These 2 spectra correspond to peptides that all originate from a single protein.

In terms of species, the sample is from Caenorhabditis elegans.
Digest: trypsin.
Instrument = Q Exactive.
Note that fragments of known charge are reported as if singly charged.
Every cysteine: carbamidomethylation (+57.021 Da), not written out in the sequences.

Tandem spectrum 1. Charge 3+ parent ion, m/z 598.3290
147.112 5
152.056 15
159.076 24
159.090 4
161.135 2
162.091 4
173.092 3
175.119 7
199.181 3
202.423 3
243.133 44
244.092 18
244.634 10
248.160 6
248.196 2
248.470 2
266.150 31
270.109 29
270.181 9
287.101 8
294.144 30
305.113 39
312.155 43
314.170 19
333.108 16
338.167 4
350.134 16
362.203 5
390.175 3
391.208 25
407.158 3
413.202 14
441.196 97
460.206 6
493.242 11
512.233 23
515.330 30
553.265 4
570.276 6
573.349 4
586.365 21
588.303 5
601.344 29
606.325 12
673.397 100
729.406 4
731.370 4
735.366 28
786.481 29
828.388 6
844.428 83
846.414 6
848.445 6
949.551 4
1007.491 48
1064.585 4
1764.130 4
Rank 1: RAYPIQDYISAGAIVR (very high)
Matched peaks:
147.112 5 unassigned
152.056 15 unassigned
159.076 24 unassigned
159.090 4 unassigned
161.135 2 unassigned
162.091 4 unassigned
173.092 3 unassigned
175.119 7 y1
199.181 3 unassigned
202.423 3 unassigned
243.133 44 unassigned
244.092 18 unassigned
244.634 10 b4²⁺
248.160 6 unassigned
248.196 2 unassigned
248.470 2 unassigned
266.150 31 unassigned
270.109 29 unassigned
270.181 9 unassigned
287.101 8 unassigned
294.144 30 unassigned
305.113 39 unassigned
312.155 43 unassigned
314.170 19 unassigned
333.108 16 unassigned
338.167 4 unassigned
350.134 16 unassigned
362.203 5 unassigned
390.175 3 unassigned
391.208 25 b3
407.158 3 internal QDY
413.202 14 unassigned
441.196 97 unassigned
460.206 6 unassigned
493.242 11 unassigned
512.233 23 unassigned
515.330 30 y5
553.265 4 unassigned
570.276 6 unassigned
573.349 4 a5
586.365 21 y6
588.303 5 y11-NH3²⁺
601.344 29 b5
606.325 12 unassigned
673.397 100 y7
729.406 4 b6
731.370 4 unassigned
735.366 28 unassigned
786.481 29 y8
828.388 6 unassigned
844.428 83 b7
846.414 6 unassigned
848.445 6 unassigned
949.551 4 y9
1007.491 48 b8
1064.585 4 unassigned
1764.130 4 unassigned

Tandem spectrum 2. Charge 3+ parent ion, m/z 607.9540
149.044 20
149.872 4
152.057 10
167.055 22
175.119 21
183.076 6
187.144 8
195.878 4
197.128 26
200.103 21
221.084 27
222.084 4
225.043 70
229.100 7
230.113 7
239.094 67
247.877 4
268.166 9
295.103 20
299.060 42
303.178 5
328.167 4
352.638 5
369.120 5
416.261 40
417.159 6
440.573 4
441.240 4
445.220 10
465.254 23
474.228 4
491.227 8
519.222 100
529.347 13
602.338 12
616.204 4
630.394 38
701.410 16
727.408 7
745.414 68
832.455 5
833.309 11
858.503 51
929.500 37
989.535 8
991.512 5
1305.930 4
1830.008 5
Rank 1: AQQDNM[Oxidation]EMLDTILQR (very high)
Matched peaks:
149.044 20 unassigned
149.872 4 unassigned
152.057 10 unassigned
167.055 22 unassigned
175.119 21 y1
183.076 6 b2-NH3
187.144 8 unassigned
195.878 4 unassigned
197.128 26 unassigned
200.103 21 b2
221.084 27 unassigned
222.084 4 unassigned
225.043 70 unassigned
229.100 7 unassigned
230.113 7 unassigned
239.094 67 unassigned
247.877 4 unassigned
268.166 9 unassigned
295.103 20 unassigned
299.060 42 unassigned
303.178 5 y2
328.167 4 unassigned
352.638 5 unassigned
369.120 5 unassigned
416.261 40 y3
417.159 6 unassigned
440.573 4 unassigned
441.240 4 unassigned
445.220 10 unassigned
465.254 23 unassigned
474.228 4 unassigned
491.227 8 unassigned
519.222 100 unassigned
529.347 13 y4
602.338 12 unassigned
616.204 4 unassigned
630.394 38 y5
701.410 16 unassigned
727.408 7 y6-H2O
745.414 68 y6
832.455 5 unassigned
833.309 11 b7
858.503 51 y7
929.500 37 unassigned
989.535 8 y8
991.512 5 unassigned
1305.930 4 unassigned
1830.008 5 unassigned

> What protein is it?
Saccharopine dehydrogenase (aass-1, U4PFH6).

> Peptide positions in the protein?
RAYPIQDYISAGAIVR (71-86), AQQDNMEMLDTILQR (121-135).

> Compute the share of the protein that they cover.
The peptides cover 31 of the 952 residues, i.e. 3%.